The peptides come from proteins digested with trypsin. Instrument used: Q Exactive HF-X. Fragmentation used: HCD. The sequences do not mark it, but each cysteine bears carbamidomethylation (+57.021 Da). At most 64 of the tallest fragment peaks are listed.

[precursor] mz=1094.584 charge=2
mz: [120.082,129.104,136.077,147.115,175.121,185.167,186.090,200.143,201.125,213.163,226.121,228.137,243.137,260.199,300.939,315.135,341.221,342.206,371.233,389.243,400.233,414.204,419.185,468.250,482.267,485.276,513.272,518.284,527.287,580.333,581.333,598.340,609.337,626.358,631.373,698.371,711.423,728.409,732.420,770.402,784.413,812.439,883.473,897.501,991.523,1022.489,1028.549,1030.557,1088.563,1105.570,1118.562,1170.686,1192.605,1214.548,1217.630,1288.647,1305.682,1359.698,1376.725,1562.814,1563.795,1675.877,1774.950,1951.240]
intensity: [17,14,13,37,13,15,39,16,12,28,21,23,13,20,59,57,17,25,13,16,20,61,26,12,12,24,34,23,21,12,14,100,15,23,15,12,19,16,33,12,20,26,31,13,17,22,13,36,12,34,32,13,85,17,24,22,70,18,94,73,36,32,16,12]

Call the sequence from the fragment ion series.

The neutral mass calculated from the precursor m/z 1094.584 and charge 2+ is 2187.153 Da.

y series | from C-terminus | start H2O + H+ (19.018):
y1 147.115: +128.097 = K
y2 260.199: +113.084 = L/I
y3 389.243: +129.044 = E
y4 518.284: +129.041 = E
y5 631.373: +113.089 = L/I
y6 732.420: +101.047 = T
y8 991.523: +259.103 = a gap consistent with C(+57.02) + V, or M + Q
y9 1105.570: +114.047 = N
y10 1192.605: +87.035 = S
y11 1305.682: +113.077 = L/I
y12 1376.725: +71.043 = A
y13 1562.814: +186.089 = W
y15 1774.950: +212.136 = a gap consistent with L/I + V
Step from the last y ion to MH+: 413.21 = a gap that this step does not resolve

In the b series, reading runs from the N-terminus and begins at a proton (1.007):
b2 186.090: +185.083 = a gap consistent with A + N, or G + Q
b3 315.135: +129.045 = E
b4 414.204: +99.069 = V
b5 513.272: +99.068 = V
b6 626.358: +113.086 = L/I
b7 812.439: +186.081 = W
b8 883.473: +71.034 = A

Sequence with mass gaps: [gap 185.083]EVVLWALSN[gap 259.103]TLEELK. L stands for leucine or isoleucine, which have the same mass.

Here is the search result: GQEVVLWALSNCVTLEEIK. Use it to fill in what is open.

185.083 = GQ (calculated 185.080)
259.103 = C[Carbamidomethyl]V (calculated 259.099)
Peptide mass: 2187.125 Da (calculated).

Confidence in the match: secure
Identified fragments:
y1+	147.115
y2+	260.199
y3+	389.243
y4+	518.284
y5+	631.373
y6+	732.420
y8+	991.523
y9+	1105.570
y10+	1192.605
y11+	1305.682
y12+	1376.725
y13+	1562.814
y14+	1675.877
y15+	1774.950
b2+	186.090
b3+	315.135
b4+	414.204
b5+	513.272
b6+	626.358
b7+	812.439
b8+	883.473
y1-H2O+	129.104
y3-H2O+	371.233
y11-NH3+	1288.647
y12-NH3+	1359.698
b6-NH3+	609.337
a5+	485.276
internal VL-CO	185.167
internal LS	201.125
internal VL	213.163
internal LE	243.137